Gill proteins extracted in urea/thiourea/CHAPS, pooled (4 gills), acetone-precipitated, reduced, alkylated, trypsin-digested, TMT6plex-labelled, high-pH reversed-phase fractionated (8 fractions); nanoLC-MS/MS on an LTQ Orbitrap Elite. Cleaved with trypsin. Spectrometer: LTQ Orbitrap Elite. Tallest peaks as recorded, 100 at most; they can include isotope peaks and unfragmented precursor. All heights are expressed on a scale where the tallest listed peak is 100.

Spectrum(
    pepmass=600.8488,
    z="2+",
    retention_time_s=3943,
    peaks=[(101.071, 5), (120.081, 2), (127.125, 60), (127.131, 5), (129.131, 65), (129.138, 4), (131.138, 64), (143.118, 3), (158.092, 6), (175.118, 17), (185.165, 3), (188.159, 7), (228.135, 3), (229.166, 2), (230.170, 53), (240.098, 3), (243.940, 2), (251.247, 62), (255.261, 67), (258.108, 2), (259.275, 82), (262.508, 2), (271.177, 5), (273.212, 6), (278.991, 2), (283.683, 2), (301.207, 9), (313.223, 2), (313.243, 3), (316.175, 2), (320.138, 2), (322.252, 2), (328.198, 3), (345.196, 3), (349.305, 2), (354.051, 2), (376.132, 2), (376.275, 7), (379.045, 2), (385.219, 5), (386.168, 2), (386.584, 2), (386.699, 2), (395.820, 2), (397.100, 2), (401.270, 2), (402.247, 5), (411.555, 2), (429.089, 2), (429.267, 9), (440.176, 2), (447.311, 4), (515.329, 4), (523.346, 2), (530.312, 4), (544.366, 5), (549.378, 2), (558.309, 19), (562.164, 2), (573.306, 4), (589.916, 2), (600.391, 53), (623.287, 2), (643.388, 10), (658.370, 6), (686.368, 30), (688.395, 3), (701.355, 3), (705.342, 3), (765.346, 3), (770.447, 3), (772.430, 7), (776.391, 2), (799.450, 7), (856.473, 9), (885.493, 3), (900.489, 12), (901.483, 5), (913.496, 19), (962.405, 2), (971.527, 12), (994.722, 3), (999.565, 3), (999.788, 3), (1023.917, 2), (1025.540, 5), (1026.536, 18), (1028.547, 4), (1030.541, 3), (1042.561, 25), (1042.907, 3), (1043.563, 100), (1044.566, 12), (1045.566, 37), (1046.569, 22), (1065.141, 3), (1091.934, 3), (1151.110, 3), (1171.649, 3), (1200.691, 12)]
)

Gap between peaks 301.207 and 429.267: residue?
A residue mass of 128.059, that of glutamine (Q), matches the observed gap of 128.060.

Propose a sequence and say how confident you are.
  [+229.1629]-AQEQLGGIR (99%)

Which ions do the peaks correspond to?
y1 (175.118), y4 (402.247), y5 (515.329), y6 (643.388), y7 (772.430), y8 (900.489), b1 (301.207), b2 (429.267), b3 (558.309), b4 (686.368), b5 (799.450), b6 (856.473), b7 (913.496), y1-NH3 (158.092), y2-NH3 (271.177), y3-NH3 (328.198), y4-NH3 (385.219), a1 (273.212), a2 (401.270), a3 (530.312), a4 (658.370), a7 (885.493), precursor (1200.691), int LGG (228.135), int QEQ (386.168), imm Q (101.071), cleaved tag (230.170), tag reporter (127.125), tag reporter (127.131), tag reporter (129.131), tag reporter (129.138), tag reporter (131.138)

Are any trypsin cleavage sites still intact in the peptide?
The peptide contains none.

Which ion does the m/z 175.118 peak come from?
For m/z 175.118, the assignment is y1: the last residue (R), charge 1+.